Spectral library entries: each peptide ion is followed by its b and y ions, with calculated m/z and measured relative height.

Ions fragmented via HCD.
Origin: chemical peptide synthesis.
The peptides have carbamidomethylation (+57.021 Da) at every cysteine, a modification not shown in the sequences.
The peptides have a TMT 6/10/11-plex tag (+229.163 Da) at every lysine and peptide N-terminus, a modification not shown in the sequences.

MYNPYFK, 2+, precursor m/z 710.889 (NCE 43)
361.211; 100 "b1"
376.276; 48 "y1"
523.344; 38 "y2"
524.274; 39 "b2"
638.317; 44 "b3"
686.407; 9 "y3"
735.370; 6 "b4"
783.460; 38 "y4"
897.503; 5 "y5"
898.433; 5 "b5"
1045.501; 1 "b6"
1060.567; 3 "y6"

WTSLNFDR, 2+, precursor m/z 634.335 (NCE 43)
175.119; 100 "y1"
290.146; 6 "y2"
416.250; 20 "b1"
437.214; 6 "y3"
517.297; 16 "b2"
551.257; 5 "y4"
604.329; 33 "b3"
664.341; 3 "y5"
717.413; 13 "b4"
751.373; 6 "y6"
831.456; 14 "b5"
852.421; 10 "y7"
1093.552; 6 "b7"

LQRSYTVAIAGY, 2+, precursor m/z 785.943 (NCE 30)
182.081; 15 "y1"
239.103; 15 "y2"
310.140; 7 "y3"
343.254; 3 "b1"
423.224; 2 "y4"
489.782; 7 "b6++"
539.316; 24 "b7++"
574.835; 100 "b8++"
631.377; 58 "b9++"
666.896; 43 "b10++"
695.406; 21 "b11++"
714.446; 1 "b4"
978.557; 2 "b6"
1077.625; 3 "b7"
1148.662; 11 "b8"
1228.632; 1 "y11"
1261.747; 4 "b9"
1332.784; 1 "b10"

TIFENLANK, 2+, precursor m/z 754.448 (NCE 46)
331.218; 100 "b1"
376.276; 87 "y1"
444.302; 51 "b2"
490.319; 32 "y2"
561.356; 29 "y3"
591.370; 30 "b3"
674.440; 15 "y4"
720.413; 37 "b4"
788.483; 11 "y5"
834.456; 39 "b5"
917.525; 5 "y6"
947.540; 16 "b6"
1018.577; 8 "b7"
1064.594; 6 "y7"

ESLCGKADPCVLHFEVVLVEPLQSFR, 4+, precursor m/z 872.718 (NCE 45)
175.119; 12 "y1"
322.187; 2 "y2"
359.213; 7 "b1"
409.219; 3 "y3"
446.245; 6 "b2"
537.278; 3 "y4"
559.329; 6 "b3"
567.323; 7 "b6++"
602.842; 9 "b7++"
642.671; 2 "b13+++"
660.355; 100 "b8++"
708.398; 2 "y12++"
708.881; 3 "b9++"
719.360; 3 "b4"
734.708; 3 "b15+++"
747.415; 21 "y6"
776.381; 1 "b5"
788.897; 24 "b10++"
838.431; 18 "b11++"
876.457; 6 "y7"
894.973; 13 "b12++"
975.526; 8 "y8"
1088.610; 9 "y9"
1187.678; 8 "y10"
1286.747; 4 "y11"
1319.703; 3 "b8"
1415.789; 3 "y12"
1416.756; 2 "b9"
1562.858; 3 "y13"

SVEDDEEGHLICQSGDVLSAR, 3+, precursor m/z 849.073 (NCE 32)
175.119; 14 "y1"
246.156; 2 "y2"
317.202; 3 "b1"
333.188; 4 "y3"
446.272; 4 "y4"
545.341; 20 "y5"
614.270; 100 "b9++"
660.340; 11 "b4"
670.812; 43 "b10++"
717.389; 7 "y7"
727.354; 17 "b11++"
728.372; 10 "y13++"
756.883; 4 "y14++"
775.367; 17 "b5"
804.421; 22 "y8"
807.369; 5 "b12++"
821.404; 10 "y15++"
871.399; 4 "b13++"
904.410; 12 "b6"
932.480; 16 "y9"
1000.953; 13 "y18++"
1033.452; 17 "b7"
1050.473; 3 "b17++"
1090.474; 53 "b8"
1092.510; 59 "y10"
1205.594; 46 "y11"
1227.533; 5 "b9"
1318.678; 22 "y12"

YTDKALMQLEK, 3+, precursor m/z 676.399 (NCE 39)
376.276; 100 "y1"
393.234; 44 "b1"
483.787; 32 "b4++"
494.281; 11 "b2"
505.318; 89 "y2"
519.305; 55 "b5++"
575.847; 58 "b6++"
609.308; 83 "b3"
618.402; 48 "y3"
641.367; 28 "b7++"
705.397; 39 "b8++"
709.944; 25 "y8++"
746.461; 30 "y4"
761.939; 8 "b9++"
767.457; 5 "y9++"
817.981; 10 "y10++"
826.460; 6 "b10++"
877.501; 32 "y5"
966.566; 7 "b4"
990.586; 14 "y6"
1037.603; 7 "b5"
1061.623; 9 "y7"
1150.687; 6 "b6"
1281.728; 4 "b7"

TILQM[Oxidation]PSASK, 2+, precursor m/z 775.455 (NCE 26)
331.218; 26 "b1"
376.276; 15 "y1"
444.302; 39 "b2"
463.308; 14 "y2"
534.345; 8 "y3"
557.386; 42 "b3"
610.350; 2 "y9++"
621.377; 5 "y4"
685.445; 51 "b4"
718.430; 100 "y5"
832.480; 43 "b5"
865.465; 22 "y6"
929.533; 19 "b6"
993.524; 18 "y7"
1016.565; 3 "b7"
1087.602; 6 "b8"
1106.608; 21 "y8"
1174.634; 5 "b9"
1219.692; 8 "y9"

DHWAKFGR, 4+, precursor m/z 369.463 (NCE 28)
175.119; 3 "y1"
232.140; 2 "y2"
241.632; 14 "b2++"
331.866; 3 "y6+++"
334.671; 11 "b3++"
345.197; 22 "b1"
366.215; 4 "b5+++"
368.737; 42 "y4++"
370.190; 3 "b4++"
377.552; 4 "y7+++"
379.209; 6 "y3"
404.256; 100 "y5++"
434.245; 1 "b7+++"
482.256; 30 "b2"
497.295; 34 "y6++"

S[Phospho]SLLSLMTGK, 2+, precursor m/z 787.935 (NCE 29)
376.276; 29 "y1"
397.169; 65 "b1"
433.297; 44 "y2"
484.201; 10 "b2"
534.345; 62 "y3"
597.285; 37 "b3"
665.385; 73 "y4"
710.369; 83 "b4"
778.469; 57 "y5"
797.401; 14 "b5"
865.501; 100 "y6"
910.485; 9 "b6"
978.586; 53 "y7"
1041.525; 24 "b7"
1091.670; 18 "y8"
1178.702; 61 "y9"